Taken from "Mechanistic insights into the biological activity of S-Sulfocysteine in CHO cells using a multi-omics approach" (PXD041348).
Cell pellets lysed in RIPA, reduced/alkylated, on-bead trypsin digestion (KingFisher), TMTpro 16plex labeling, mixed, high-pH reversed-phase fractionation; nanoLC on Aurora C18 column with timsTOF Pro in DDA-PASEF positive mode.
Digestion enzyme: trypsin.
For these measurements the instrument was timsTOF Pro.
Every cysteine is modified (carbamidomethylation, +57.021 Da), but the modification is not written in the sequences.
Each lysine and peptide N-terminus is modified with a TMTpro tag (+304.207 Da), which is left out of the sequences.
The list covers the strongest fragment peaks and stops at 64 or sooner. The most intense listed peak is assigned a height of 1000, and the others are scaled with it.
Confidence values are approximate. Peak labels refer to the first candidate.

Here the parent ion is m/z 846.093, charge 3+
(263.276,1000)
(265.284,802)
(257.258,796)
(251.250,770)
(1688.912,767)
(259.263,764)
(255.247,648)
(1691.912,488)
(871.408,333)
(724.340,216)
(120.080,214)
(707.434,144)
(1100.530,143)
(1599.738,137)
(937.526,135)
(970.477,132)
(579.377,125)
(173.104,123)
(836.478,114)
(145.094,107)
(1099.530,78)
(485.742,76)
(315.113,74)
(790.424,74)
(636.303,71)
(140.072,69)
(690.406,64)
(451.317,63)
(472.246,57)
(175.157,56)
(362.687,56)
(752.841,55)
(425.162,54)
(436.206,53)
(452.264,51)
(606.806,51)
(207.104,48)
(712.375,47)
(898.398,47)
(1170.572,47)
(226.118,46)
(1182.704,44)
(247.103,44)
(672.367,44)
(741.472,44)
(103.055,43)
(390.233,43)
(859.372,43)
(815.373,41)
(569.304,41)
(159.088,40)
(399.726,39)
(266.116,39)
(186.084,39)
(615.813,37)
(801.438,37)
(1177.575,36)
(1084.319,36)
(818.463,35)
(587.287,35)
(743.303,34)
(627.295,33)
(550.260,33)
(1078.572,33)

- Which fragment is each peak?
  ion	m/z
y1 +K	451.317
y2 +Q	579.377
y3 +Q	707.434
y4 +E	836.478
y5 +T	937.526
b3 +CMQ	724.340
b4 +F	871.408
b5 +V	970.477
b6 +E	1099.530
b11	1599.738
y3-NH3	690.406
y4-H2O	818.463
imm F	120.080

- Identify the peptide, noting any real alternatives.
  CMQFVEATAQETEQQK
Reliability: almost certain
Other candidates: none found

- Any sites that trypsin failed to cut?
  Missed sites: 0.

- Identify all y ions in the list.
  y1, y2, y3, y4 and y5.

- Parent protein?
  Phosphodiesterase 4D interacting protein (myomegalin) (LOC100772072, A0A8C2MZ62), residues 505 to 520; the same sequence is also encoded elsewhere (other genes: 1).